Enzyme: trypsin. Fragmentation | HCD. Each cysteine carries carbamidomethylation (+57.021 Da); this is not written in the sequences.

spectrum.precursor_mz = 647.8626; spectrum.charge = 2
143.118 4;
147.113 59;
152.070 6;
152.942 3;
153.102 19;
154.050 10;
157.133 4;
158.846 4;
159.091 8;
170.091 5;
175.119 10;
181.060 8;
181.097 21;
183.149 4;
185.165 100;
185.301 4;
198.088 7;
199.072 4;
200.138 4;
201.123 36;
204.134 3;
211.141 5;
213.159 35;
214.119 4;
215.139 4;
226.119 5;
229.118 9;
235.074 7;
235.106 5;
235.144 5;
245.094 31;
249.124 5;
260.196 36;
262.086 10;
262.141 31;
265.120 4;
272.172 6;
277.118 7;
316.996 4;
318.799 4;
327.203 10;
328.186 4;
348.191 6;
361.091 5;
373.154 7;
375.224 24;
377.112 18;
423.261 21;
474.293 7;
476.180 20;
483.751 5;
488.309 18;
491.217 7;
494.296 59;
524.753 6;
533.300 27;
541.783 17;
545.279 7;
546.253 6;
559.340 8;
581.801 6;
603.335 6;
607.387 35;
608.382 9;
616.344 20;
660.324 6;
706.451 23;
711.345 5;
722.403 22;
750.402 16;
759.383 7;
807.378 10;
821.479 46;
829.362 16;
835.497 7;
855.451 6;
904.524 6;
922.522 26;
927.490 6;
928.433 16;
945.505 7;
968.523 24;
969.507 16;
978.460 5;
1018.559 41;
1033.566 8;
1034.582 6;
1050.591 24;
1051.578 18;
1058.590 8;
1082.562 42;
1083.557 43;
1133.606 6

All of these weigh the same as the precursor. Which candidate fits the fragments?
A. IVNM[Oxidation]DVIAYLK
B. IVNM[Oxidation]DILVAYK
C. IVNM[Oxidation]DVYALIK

Option A.

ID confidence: high, 90%
What each peak is: 147.113 = y1+; 185.165 = a2+; 213.159 = b2+; 260.196 = y2+; 327.203 = b3+; 328.186 = internal-DVI; 348.191 = internal-IAY; 377.112 = internal-NM[Oxidation]D; 423.261 = y3+; 476.180 = internal-VNM[Oxidation]D; 494.296 = y4+; 541.783 = y9++; 607.387 = y5+; 706.451 = y6+; 821.479 = y7+; 968.523 = y8+; 1018.559 = y9-CH4SO+; 1082.562 = y9+; 1083.557 = y9+ iso1